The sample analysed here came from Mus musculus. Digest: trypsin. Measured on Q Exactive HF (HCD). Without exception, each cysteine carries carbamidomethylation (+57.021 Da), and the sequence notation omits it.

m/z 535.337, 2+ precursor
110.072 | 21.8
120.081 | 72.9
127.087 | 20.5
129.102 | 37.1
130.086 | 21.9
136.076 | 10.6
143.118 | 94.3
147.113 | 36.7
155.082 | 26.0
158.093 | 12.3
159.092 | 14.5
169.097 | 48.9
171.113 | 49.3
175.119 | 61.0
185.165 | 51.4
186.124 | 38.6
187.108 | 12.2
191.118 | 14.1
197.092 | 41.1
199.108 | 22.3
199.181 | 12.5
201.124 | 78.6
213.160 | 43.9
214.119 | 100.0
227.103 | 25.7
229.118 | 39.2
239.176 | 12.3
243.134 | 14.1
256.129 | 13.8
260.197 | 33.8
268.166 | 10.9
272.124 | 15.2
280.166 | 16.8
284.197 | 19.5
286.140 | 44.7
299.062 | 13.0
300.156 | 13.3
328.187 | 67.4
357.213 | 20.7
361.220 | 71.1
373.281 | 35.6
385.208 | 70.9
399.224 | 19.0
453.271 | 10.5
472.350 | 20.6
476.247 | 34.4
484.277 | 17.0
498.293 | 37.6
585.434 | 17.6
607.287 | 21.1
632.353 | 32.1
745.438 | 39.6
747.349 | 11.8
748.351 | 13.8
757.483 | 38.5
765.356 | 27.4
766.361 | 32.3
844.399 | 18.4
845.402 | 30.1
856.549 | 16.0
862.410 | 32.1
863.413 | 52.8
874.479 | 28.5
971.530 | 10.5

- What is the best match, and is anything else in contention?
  {"VNVGDIVIIK": "almost certain, 99%"}

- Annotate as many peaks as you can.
  214.119 b2; 197.092 b2-NH3; 186.124 a2; 757.483 y7; 129.102 y1-H2O; 147.113 y1; 373.281 y3; 260.197 y2; 130.086 y1-NH3; 472.350 y4; 585.434 y5; 856.549 y8
Likely also present: AVLVDLEPGTMDSVR, 3+, precursor 534.61. Ions: 171.113 b2; 175.119 y1; 284.197 b3; 361.220 y3; 476.247 y4; 498.293 b5; 607.287 y5; 765.356 y7; 862.410 y8